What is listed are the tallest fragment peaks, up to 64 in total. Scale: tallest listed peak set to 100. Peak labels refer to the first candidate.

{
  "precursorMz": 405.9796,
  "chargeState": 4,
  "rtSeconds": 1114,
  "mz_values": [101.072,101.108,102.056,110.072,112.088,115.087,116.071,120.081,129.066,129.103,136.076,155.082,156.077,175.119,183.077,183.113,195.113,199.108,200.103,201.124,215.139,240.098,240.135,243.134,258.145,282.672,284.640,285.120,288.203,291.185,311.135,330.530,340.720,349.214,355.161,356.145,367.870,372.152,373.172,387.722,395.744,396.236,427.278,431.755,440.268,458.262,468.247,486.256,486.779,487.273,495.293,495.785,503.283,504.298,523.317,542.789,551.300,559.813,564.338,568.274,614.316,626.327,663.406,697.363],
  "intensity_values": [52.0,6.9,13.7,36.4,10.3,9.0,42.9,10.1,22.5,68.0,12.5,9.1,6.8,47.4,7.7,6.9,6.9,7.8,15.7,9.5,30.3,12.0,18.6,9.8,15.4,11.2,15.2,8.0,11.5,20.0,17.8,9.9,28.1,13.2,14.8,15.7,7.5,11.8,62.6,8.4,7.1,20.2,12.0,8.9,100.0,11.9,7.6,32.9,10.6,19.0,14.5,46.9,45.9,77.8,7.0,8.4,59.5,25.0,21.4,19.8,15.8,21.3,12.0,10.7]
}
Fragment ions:
175.12,y1
288.20,y2
291.19,y4++
340.72,y5++
440.27,y7++
504.30,y8++
258.15,b2
373.17,b3
486.26,b4
614.32,b5
427.28,y3-NH3
564.34,y4-NH3
282.67,y4-NH3++
663.41,y5-NH3
396.24,y6-NH3++
431.76,y7-NH3++
495.79,y8-NH3++
559.81,y9-NH3++
240.14,b2-H2O
355.16,b3-H2O
356.15,b3-NH3
468.25,b4-H2O
101.11,a1
458.26,a4
200.10,QA internal
101.07,Imm-Q
102.06,Imm-E
110.07,Imm-H
112.09,Imm-R-NH3
Rank 1: KEDLQQAQVHRIR
Match confidence: high
Modified residues: none; Molecular formula: C68H117N25O21; Theoretical neutral mass: 1619.8856 Da; Precursor mass error: +2.3 ppm; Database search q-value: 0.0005; Measured neutral mass: 1619.889 Da

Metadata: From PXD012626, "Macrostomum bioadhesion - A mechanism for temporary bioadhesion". This one is from Macrostomum lignano. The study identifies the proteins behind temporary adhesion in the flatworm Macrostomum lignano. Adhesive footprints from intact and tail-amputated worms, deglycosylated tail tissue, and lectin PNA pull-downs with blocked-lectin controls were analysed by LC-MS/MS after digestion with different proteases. Sample conditions: strain: DV1; material: tail tissue; extract: deglycosylated. Protease for the digest: Lys-N. Instrument and fragmentation method: Q Exactive, HCD.